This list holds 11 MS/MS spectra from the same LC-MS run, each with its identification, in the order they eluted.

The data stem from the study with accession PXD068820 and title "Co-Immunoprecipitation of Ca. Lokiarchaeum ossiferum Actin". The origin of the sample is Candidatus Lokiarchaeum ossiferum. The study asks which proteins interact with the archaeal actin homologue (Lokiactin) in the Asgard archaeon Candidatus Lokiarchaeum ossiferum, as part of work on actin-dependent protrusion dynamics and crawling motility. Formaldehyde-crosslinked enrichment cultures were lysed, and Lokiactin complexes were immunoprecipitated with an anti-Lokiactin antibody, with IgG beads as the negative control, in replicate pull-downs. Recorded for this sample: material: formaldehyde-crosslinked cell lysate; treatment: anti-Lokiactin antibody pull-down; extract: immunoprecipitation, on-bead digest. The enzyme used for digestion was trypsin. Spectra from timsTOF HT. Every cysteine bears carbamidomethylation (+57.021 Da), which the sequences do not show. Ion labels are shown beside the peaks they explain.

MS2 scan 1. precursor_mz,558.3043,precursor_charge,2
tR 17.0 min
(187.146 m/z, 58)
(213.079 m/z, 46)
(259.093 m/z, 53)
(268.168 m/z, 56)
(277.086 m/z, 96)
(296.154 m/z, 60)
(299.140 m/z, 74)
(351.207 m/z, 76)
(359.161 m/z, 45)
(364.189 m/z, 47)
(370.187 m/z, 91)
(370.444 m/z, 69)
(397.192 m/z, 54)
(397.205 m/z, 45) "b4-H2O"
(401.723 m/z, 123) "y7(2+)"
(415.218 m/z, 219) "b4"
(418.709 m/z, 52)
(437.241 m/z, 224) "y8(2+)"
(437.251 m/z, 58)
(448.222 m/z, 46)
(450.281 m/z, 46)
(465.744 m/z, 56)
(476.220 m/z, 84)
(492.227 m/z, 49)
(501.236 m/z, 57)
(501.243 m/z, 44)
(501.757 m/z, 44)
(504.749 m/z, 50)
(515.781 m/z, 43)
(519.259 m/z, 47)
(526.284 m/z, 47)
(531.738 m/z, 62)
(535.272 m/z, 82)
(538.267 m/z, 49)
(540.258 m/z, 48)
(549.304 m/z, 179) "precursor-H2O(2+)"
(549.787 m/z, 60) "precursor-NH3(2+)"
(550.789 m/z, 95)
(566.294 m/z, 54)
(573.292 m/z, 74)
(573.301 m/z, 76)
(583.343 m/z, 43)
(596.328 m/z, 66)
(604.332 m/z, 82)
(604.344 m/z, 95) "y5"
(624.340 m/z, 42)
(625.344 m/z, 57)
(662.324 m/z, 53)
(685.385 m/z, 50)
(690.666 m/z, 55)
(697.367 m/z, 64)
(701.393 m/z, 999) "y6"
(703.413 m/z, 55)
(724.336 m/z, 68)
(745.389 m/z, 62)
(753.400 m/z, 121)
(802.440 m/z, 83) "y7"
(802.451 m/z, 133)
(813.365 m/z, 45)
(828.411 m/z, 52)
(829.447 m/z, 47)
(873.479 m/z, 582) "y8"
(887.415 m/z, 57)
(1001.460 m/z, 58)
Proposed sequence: EIATPAETRK
Estimated confidence: fairly high
Calculated monoisotopic mass: 1114.5982 Da

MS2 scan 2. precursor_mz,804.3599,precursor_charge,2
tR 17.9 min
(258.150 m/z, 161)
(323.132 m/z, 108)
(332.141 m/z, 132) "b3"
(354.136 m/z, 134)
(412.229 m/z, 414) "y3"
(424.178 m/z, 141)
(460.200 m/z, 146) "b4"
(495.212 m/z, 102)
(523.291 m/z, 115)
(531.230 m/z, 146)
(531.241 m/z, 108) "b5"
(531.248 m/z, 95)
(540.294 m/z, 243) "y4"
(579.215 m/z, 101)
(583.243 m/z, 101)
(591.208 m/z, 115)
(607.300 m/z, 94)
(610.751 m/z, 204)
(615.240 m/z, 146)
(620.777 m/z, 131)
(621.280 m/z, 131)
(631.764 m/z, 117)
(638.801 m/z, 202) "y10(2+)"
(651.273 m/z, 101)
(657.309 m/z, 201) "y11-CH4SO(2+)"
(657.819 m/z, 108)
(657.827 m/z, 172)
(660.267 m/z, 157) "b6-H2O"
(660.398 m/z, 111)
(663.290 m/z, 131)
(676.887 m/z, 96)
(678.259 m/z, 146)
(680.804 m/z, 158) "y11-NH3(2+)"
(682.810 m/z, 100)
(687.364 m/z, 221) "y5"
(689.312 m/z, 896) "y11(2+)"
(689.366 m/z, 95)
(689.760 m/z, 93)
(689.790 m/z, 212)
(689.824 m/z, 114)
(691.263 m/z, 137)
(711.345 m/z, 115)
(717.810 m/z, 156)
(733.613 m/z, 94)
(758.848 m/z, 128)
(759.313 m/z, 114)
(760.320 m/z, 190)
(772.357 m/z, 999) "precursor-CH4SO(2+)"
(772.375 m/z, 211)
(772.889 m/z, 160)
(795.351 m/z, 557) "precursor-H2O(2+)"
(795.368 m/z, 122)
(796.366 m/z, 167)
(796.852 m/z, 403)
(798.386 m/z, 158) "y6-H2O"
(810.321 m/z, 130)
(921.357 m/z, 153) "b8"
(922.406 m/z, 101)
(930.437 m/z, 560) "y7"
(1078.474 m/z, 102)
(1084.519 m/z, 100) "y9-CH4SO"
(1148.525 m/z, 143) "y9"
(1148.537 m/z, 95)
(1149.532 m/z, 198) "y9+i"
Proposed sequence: TETQAM[Oxidation]NEFQHQK
Estimated confidence: high
Calculated monoisotopic mass: 1606.7046 Da

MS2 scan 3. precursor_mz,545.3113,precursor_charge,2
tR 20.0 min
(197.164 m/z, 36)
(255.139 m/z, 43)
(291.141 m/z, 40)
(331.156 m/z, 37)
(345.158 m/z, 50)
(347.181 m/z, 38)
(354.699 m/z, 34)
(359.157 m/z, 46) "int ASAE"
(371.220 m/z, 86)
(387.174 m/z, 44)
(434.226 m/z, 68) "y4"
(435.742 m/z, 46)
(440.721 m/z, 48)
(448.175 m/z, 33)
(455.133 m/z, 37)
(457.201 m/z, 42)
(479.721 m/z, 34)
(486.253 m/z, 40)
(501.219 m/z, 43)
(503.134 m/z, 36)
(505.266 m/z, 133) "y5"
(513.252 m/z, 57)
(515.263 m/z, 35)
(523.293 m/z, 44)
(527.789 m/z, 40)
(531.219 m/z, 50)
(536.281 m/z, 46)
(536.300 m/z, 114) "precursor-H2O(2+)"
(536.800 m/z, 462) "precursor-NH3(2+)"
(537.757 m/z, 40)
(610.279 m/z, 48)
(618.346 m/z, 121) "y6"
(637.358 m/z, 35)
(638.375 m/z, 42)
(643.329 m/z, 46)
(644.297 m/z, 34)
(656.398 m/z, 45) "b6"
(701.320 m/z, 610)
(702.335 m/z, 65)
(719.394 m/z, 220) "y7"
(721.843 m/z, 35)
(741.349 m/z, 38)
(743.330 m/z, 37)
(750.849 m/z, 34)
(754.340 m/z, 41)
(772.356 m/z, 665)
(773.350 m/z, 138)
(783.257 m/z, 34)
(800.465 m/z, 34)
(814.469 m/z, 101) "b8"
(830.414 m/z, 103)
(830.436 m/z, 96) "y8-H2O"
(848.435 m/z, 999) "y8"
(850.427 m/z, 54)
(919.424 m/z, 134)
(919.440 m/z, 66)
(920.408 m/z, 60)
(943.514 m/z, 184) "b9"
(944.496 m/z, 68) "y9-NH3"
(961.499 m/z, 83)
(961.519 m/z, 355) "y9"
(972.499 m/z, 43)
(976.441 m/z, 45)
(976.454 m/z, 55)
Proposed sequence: KIETIASAEK
Estimated confidence: high
Calculated monoisotopic mass: 1088.6077 Da
Probable second peptide in the scan: NGFAGEDQPR, charge 2, m/z 545.75; its peaks: 644.297 [y5] | 701.320 [y6] | 772.356 [y7] | 919.424 [y8] | 976.454 [y9]

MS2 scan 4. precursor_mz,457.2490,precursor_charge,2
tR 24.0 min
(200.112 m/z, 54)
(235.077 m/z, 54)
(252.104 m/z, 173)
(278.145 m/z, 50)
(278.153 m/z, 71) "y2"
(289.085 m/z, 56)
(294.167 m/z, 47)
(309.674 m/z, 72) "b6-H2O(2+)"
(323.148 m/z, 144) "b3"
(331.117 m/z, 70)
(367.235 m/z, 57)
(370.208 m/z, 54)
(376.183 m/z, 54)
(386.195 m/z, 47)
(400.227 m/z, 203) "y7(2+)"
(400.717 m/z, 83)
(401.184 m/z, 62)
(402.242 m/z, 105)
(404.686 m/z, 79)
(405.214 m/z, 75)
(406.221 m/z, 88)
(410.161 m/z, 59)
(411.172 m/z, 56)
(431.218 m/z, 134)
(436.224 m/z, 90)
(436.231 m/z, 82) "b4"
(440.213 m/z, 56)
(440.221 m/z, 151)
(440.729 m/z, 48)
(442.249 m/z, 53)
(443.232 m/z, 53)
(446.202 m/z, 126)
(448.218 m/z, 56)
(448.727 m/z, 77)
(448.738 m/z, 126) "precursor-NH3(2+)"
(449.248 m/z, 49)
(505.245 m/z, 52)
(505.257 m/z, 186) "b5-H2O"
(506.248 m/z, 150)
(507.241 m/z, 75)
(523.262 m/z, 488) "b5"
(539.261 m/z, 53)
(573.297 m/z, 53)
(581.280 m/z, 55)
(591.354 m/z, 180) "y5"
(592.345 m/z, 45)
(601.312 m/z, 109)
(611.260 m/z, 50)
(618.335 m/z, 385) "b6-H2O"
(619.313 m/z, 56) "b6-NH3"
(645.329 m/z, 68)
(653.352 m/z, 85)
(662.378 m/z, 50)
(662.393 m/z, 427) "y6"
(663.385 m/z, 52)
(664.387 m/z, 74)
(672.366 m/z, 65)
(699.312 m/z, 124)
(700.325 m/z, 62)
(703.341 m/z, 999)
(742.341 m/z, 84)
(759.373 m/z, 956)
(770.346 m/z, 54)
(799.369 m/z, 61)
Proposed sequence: NHAISIMK
Estimated confidence: high
Calculated monoisotopic mass: 912.4851 Da

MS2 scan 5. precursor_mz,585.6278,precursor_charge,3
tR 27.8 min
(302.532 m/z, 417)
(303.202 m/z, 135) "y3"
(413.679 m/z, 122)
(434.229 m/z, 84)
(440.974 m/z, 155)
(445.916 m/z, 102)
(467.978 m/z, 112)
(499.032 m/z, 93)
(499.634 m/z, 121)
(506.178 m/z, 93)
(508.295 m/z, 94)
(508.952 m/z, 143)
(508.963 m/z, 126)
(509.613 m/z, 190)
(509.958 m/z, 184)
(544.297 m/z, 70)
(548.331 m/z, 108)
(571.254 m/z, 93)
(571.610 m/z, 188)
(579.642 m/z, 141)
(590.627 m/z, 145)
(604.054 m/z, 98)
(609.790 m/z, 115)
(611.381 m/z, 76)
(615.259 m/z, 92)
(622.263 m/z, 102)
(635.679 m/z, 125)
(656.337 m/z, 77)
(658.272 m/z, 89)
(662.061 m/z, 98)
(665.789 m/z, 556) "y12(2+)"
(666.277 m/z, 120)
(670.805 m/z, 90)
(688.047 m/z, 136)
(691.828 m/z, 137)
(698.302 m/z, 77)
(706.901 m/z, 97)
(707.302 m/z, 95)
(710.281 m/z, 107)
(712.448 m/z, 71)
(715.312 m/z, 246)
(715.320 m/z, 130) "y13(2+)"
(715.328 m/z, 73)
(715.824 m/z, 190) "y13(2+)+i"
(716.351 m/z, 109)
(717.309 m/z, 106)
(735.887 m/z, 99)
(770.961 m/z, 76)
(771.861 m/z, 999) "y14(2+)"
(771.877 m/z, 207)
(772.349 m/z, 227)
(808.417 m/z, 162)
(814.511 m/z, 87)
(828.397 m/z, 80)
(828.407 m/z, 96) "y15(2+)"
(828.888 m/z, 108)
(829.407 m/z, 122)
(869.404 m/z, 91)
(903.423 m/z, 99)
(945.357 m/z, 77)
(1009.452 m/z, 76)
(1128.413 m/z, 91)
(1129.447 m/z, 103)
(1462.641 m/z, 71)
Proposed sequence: VLIVCGHCGEQQAVGK
Estimated confidence: fairly high
Calculated monoisotopic mass: 1753.8604 Da

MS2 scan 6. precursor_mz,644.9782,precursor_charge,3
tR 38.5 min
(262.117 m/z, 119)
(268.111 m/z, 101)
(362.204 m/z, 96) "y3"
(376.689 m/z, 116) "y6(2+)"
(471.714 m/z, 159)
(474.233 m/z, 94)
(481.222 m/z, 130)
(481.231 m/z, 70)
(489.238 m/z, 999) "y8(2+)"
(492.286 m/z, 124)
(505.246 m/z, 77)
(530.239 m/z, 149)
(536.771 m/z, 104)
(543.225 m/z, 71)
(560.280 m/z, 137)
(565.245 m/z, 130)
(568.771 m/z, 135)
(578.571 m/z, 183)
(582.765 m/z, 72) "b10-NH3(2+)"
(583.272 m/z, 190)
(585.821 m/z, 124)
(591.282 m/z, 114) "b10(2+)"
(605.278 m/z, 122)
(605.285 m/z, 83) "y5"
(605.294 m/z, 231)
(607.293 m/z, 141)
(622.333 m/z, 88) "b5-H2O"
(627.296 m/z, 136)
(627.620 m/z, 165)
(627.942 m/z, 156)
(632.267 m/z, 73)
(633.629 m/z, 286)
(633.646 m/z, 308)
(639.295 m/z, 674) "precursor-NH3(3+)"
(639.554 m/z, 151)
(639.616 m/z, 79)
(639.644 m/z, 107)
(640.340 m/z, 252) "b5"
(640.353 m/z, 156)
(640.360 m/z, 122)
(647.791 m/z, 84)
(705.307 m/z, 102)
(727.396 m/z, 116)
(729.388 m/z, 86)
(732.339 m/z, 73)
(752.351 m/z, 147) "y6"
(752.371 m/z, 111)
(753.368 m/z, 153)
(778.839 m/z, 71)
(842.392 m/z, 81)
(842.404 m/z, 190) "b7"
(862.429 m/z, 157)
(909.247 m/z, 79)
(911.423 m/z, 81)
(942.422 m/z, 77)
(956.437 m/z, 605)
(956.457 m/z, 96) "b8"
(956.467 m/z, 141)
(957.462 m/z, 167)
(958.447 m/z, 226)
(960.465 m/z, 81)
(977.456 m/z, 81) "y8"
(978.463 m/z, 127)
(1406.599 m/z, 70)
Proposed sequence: HEILFSDNPQFNENTK
Estimated confidence: fairly high
Calculated monoisotopic mass: 1931.9014 Da

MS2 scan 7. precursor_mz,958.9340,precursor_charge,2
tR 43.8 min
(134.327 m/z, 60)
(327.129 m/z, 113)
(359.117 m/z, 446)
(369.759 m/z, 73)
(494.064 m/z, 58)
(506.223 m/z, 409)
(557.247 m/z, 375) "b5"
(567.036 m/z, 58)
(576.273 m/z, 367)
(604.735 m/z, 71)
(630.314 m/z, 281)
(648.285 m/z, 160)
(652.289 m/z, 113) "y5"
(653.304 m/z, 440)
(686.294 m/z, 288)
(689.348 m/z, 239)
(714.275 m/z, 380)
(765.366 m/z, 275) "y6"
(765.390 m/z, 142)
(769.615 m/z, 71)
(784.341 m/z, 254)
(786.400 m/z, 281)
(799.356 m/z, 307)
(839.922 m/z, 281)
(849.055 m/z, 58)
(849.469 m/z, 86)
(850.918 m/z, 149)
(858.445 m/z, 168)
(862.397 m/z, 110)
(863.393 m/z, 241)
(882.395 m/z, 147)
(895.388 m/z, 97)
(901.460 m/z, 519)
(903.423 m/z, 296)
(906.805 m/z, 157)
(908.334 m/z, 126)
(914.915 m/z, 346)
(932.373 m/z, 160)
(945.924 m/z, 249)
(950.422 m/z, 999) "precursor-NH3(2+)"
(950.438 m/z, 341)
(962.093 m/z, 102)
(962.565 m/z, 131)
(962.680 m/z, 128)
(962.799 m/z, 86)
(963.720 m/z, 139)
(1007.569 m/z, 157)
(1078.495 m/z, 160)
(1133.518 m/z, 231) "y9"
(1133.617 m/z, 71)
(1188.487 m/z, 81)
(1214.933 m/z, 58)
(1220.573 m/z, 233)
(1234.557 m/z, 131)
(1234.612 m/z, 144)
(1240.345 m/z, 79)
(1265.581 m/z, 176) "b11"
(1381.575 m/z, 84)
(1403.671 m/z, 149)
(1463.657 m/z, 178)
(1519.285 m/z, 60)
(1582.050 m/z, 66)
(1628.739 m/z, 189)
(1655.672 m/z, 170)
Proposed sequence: MPNDVQVACHLFNEDK
Estimated confidence: fairly high
Calculated monoisotopic mass: 1915.8557 Da

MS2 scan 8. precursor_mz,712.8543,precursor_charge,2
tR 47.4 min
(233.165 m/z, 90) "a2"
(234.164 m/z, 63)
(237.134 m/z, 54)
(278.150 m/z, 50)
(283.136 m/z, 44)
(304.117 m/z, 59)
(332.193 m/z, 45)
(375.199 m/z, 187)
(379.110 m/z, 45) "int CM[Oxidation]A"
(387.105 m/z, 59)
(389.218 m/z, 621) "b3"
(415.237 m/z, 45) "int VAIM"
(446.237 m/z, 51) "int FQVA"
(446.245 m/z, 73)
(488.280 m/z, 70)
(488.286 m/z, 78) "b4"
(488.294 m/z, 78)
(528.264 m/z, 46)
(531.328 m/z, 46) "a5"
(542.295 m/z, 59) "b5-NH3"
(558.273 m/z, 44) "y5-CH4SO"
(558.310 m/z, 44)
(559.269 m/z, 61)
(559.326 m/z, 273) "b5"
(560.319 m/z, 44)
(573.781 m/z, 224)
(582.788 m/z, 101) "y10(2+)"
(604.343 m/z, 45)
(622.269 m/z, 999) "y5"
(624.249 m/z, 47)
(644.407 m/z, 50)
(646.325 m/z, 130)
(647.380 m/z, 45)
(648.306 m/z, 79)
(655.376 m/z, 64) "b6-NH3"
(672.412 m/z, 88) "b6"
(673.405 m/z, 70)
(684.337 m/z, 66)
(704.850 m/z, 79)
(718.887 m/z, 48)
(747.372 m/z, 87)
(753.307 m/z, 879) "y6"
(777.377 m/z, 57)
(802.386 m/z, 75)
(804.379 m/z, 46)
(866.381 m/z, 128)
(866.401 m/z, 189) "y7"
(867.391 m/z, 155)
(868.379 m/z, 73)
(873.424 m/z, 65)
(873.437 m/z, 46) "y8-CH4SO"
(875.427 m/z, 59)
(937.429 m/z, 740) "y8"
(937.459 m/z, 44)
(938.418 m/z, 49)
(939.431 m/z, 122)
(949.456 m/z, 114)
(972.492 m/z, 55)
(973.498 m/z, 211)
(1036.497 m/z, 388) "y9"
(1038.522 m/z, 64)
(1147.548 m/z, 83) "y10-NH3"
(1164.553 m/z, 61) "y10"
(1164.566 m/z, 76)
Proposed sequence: IFQVAIMPCM[Oxidation]AK
Estimated confidence: high
Calculated monoisotopic mass: 1423.7026 Da

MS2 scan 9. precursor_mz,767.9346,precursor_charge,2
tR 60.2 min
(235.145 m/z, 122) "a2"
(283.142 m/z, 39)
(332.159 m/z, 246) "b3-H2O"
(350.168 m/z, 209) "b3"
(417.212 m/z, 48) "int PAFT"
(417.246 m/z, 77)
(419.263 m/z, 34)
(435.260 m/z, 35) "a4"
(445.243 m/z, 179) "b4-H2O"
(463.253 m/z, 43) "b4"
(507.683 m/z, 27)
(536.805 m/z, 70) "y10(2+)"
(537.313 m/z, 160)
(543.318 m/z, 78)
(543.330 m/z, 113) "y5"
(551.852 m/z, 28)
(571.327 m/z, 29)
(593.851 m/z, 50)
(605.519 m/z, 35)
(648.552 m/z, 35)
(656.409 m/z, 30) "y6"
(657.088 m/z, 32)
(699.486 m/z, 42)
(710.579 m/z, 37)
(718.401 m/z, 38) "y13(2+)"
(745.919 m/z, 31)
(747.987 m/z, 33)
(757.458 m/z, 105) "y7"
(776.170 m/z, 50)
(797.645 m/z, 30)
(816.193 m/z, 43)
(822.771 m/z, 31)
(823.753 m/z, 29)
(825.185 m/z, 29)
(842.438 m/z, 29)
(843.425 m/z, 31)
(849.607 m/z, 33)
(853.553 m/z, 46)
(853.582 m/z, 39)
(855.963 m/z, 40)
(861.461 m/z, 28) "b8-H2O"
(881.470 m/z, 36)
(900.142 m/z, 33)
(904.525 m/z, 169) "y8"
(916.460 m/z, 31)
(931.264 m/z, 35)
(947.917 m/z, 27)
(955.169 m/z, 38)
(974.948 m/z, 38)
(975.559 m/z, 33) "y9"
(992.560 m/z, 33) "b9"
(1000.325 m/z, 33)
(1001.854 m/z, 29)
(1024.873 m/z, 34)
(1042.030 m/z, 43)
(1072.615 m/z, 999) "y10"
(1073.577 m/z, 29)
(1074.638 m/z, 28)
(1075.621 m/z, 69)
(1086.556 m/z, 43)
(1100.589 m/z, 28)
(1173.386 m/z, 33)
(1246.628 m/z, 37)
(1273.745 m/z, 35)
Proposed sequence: VYSIPAFTIPLASR
Estimated confidence: high
Calculated monoisotopic mass: 1533.8555 Da

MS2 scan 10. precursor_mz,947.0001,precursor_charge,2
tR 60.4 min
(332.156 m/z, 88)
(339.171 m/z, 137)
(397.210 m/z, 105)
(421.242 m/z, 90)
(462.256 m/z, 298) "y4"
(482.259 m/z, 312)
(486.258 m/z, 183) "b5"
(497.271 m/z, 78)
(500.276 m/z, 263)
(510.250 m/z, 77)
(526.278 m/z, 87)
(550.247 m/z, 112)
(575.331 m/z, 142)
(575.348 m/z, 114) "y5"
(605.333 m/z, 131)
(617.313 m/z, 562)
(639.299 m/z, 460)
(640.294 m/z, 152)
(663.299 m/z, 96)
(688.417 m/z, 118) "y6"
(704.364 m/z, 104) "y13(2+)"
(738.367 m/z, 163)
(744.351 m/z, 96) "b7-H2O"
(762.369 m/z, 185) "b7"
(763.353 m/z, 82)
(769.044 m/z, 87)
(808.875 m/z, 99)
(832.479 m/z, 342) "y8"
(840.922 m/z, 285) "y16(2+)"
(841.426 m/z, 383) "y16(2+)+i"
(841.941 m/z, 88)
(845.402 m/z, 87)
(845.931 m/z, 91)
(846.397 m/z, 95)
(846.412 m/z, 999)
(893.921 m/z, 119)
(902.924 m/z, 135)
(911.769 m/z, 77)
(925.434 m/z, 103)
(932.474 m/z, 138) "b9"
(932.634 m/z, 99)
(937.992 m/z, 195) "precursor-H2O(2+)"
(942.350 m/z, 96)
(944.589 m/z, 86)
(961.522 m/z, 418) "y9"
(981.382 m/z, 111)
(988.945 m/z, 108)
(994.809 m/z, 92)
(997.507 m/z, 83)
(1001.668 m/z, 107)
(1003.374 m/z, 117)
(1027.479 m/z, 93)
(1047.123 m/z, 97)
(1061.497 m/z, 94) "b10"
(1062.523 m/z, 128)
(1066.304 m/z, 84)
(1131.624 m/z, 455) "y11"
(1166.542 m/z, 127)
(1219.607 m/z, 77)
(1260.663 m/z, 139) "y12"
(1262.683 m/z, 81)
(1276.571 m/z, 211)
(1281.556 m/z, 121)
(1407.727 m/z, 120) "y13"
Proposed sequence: IVSGEFEGIEGSILSLDK
Estimated confidence: high
Calculated monoisotopic mass: 1891.9779 Da

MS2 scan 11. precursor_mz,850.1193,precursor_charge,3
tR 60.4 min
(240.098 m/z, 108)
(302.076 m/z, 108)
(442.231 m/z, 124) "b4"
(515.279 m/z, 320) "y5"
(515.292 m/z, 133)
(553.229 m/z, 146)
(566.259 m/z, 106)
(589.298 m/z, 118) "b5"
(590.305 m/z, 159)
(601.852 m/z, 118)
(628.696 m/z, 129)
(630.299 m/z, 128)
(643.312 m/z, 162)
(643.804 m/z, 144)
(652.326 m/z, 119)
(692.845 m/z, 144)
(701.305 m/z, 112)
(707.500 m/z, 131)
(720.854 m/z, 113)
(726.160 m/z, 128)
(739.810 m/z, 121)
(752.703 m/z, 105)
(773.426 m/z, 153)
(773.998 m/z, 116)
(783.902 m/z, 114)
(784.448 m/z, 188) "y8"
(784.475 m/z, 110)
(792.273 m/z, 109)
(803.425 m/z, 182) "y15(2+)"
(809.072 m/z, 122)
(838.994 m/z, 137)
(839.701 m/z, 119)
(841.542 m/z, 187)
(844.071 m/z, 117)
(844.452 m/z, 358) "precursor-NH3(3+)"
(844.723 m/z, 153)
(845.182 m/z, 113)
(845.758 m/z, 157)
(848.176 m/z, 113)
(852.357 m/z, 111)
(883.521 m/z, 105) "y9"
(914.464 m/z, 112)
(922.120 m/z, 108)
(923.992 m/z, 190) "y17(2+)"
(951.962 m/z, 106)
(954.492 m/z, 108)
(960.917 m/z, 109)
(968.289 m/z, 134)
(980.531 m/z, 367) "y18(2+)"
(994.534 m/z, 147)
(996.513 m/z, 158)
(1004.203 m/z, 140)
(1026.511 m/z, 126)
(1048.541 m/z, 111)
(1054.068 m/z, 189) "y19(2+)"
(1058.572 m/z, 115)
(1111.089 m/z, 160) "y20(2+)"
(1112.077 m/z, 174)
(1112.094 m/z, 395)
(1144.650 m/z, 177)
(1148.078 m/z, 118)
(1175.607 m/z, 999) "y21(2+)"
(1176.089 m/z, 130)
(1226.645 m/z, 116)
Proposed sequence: VVENFLIQHPDIMEVAVVGVPDK
Estimated confidence: fairly high
Calculated monoisotopic mass: 2547.3407 Da